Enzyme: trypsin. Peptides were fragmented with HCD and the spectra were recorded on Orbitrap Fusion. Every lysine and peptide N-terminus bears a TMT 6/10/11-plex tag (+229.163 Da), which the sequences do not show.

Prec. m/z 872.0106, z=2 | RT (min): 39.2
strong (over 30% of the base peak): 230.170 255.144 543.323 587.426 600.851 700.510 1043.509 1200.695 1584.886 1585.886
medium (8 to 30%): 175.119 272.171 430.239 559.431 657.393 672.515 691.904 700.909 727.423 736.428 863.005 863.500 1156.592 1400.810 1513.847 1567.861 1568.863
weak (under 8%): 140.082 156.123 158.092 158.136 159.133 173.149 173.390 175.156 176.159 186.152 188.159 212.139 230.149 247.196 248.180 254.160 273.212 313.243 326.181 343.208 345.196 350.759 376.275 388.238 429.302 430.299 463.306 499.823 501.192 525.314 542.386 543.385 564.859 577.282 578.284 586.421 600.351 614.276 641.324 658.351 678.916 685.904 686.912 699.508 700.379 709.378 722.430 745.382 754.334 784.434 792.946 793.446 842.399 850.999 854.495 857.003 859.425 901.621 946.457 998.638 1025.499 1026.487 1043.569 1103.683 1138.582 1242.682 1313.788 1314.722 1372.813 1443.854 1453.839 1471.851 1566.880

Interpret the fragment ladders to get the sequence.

The precursor at m/z 872.0106 with charge 2+ has a neutral mass of 1742.007 Da.

From the C-terminus, the y series, with water plus one proton (19.018) as its origin:
y1 175.119: +156.101 = R
y2 272.171: +97.052 = P
y3 343.208: +71.037 = A
y4 430.239: +87.031 = S
y5 543.323: +113.084 = L/I
y6 658.351: +115.028 = D
y7 745.382: +87.031 = S
y8 859.425: +114.043 = N
y9 946.457: +87.032 = S
y10 1043.509: +97.052 = P
y11 1156.592: +113.083 = L/I
The gap from the last y ion to the whole peptide (MH+) is 586.42, which corresponds to K(+229.16) with the terminal +229.16

b-ion ladder, read starting at the N-terminus, from a single proton (1.007):
b1 587.426: +586.419 = K(+229.16) with the terminal +229.16
b2 700.510: +113.084 = L/I
b 998.638: +298.128 = an unassigned stretch
b 1200.695: +202.057 = a gap that may be D + S (this step gives no order)
b 1313.788: +113.093 = L/I
b 1400.810: +87.022 = S
b 1471.851: +71.041 = A
From the last b ion to the whole peptide (MH+ - H2O): 253.15 = a gap that may be P + R (this step gives no order)

The matching sequence is KLPSNSDLSAPR, which has a calculated mass of 1742.009 Da. Note that the steps do not separate L from I.

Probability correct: 99%
Interpreted peaks: [(158.09, "y1-NH3"), (175.12, "y1"), (230.17, "whole tag"), (254.16, "y2-H2O"), (255.14, "y2-NH3"), (272.17, "y2"), (326.18, "y3-NH3"), (343.21, "y3"), (430.24, "y4"), (501.19, "int PSNSD"), (525.31, "y5-H2O"), (543.32, "y5"), (559.43, "a1"), (587.43, "b1"), (600.85, "b7^2+"), (614.28, "int PSNSDL"), (641.32, "y6-NH3"), (657.39, "b8^2+"), (658.35, "y6"), (672.52, "a2"), (691.90, "b9-H2O^2+"), (700.51, "b2"), (700.91, "b9^2+"), (727.42, "b10-H2O^2+"), (736.43, "b10^2+"), (745.38, "y7"), (842.40, "y8-NH3"), (859.43, "y8"), (863.01, "precursor-H2O^2+"), (863.50, "precursor-NH3^2+"), (946.46, "y9"), (998.64, "b5"), (1025.50, "y10-H2O"), (1026.49, "y10-NH3"), (1043.51, "y10"), (1138.58, "y11-H2O"), (1156.59, "y11"), (1200.70, "b7"), (1313.79, "b8"), (1372.81, "a9"), (1400.81, "b9"), (1443.85, "a10"), (1453.84, "b10-H2O"), (1471.85, "b10")]